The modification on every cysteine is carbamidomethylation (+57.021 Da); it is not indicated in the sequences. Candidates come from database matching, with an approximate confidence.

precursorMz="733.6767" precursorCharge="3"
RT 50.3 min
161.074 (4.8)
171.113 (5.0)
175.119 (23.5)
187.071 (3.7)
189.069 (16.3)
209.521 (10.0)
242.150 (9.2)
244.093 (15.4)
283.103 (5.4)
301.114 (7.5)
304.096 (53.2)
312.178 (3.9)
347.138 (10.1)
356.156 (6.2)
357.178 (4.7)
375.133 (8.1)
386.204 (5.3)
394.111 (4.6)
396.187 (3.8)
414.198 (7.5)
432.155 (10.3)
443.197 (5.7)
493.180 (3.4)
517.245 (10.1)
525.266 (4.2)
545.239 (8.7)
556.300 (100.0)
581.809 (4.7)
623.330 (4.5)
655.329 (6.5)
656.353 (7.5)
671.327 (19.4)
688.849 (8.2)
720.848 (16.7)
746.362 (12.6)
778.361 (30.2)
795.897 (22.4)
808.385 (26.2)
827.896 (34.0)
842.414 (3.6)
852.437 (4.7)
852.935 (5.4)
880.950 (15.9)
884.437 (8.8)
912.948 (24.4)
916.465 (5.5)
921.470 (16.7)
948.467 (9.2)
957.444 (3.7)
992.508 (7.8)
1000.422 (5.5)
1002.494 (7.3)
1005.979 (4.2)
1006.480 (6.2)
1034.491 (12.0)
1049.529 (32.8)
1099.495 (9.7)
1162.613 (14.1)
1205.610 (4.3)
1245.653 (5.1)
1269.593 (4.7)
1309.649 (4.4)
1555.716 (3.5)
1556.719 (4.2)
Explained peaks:
175.119 → y(1) +R
312.178 → y(2) +H
556.300 → y(4) +PF
671.327 → y(5) +D
808.385 → y(6) +H
921.470 → y(7) +L
992.508 → y(8) +A
1049.529 → y(9) +G
525.266 → y(9)++
1162.613 → y(10) +L
581.809 → y(10)++
1309.649 → y(11) +M(ox)
655.329 → y(11)++
720.848 → y(12)++ +M
1555.716 → y(13) +D
778.361 → y(13)++
827.896 → y(14)++ +V
884.437 → y(15)++ +L
912.948 → y(16)++ +G
948.467 → y(17)++ +A
1005.979 → y(18)++ +D
1034.491 → y(19)++ +G
189.069 → b(2) +MG
304.096 → b(3) +D
375.133 → b(4) +A
432.155 → b(5) +G
545.239 → b(6) +L
396.187 → y(6)-NH3++
1245.653 → y(11)-CH4SO
623.330 → y(11)-CH4SO++
688.849 → y(12)-CH4SO++
746.362 → y(13)-CH4SO++
795.897 → y(14)-CH4SO++
852.437 → y(15)-CH4SO++
880.950 → y(16)-CH4SO++
916.465 → y(17)-CH4SO++
1002.494 → y(19)-CH4SO++
161.074 → a(2)
347.138 → a(4)
517.245 → a(6)
171.113 → int. GL
187.071 → int. DA
242.150 → int. AGL
244.093 → int. GDA
301.114 → int. GDAG
357.178 → int. DAGL
394.111 → int. DMM(ox)
493.180 → int. VDMM(ox)
852.935 → y(15)-CH4SO++ iso1
1006.480 → y(18)++ iso1
1556.719 → y(13) iso1
Potential peptides: {"MGDAGLVDMM(ox)LGALHDPFHR": "98%"}
Modifications: oxidation on M10
Calculated monoisotopic mass: 2198.0071 Da
Precursor error: +0.5 ppm
Share of listed intensity explained: 90%
Cleavages seen: 18 of 19
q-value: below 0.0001
From protein: Beta-ketothiolase BktB (bktB, Q0KBP1)
Location: 136-155
Species: Cupriavidus necator
Precursor neutral mass: 2198.008 Da
Order not fixed by the main ion series: P17-F18

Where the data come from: Origin (species): Cupriavidus necator H16. Conditions of this sample: strain: H16 (DSM 428); genome: GCA_000009285.2; material: whole cells; setting: chemostat steady state; medium: minimal medium, ammonium limitation (fructose carbon source); dilution rate: 0.25 per hour. Digestion of the proteins employed trypsin. Run on Q Exactive HF, fragmented with HCD.